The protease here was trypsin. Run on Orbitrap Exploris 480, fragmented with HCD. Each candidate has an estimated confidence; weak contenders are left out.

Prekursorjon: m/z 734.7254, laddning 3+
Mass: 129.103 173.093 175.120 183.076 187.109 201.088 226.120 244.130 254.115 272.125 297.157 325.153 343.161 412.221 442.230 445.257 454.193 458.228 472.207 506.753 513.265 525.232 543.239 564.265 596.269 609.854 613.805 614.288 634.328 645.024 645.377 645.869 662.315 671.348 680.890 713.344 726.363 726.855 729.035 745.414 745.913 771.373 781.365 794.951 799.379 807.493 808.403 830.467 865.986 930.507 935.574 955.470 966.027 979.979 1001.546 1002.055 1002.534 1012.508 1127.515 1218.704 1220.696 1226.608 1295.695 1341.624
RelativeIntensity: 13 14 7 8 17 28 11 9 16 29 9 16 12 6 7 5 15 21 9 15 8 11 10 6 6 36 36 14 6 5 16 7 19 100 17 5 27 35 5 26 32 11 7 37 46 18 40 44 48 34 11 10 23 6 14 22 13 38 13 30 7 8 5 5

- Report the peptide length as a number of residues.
  The peptide is 23 residues long.

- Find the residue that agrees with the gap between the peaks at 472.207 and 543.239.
  The gap comes to 71.032. The residue that fits is alanine (A), residue mass 71.037.

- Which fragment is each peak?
  187.109  y(2)+
807.493  y(8)+
935.574  y(9)+
1218.704  y(12)+
609.854  y(12)++
645.377  y(13)++
680.890  y(14)++
745.414  y(15)++
794.951  y(16)++
830.467  y(17)++
865.986  y(18)++
930.507  y(19)++
966.027  y(20)++
1001.546  y(21)++
201.088  b(2)+
272.125  b(3)+
343.161  b(4)+
472.207  b(5)+
543.239  b(6)+
614.288  b(7)+
713.344  b(8)+
183.076  b(2)-H2O+
254.115  b(3)-H2O+
325.153  b(4)-H2O+
454.193  b(5)-H2O+
525.232  b(6)-H2O+
596.269  b(7)-H2O+
173.093  a(2)+
244.130  a(3)+
412.221  internal-PADK
745.913  y(15)++ M+1
1002.055  y(21)++ M+1

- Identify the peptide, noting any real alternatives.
  1. EAAAEAAVEAAPADKPARPAKPA [almost certain]

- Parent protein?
  Cell division protein FtsK (C3Y92_11550, A0A4P6HL10, Solidesulfovibrio carbinolicus), residues 208 to 230.

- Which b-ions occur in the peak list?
  b2, b3, b4, b5, b6, b7 and b8.

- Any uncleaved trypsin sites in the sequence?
  Missed cleavages: none.

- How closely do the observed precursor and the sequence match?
  The m/z should be 734.7220 in theory, so the error is +4.7 ppm.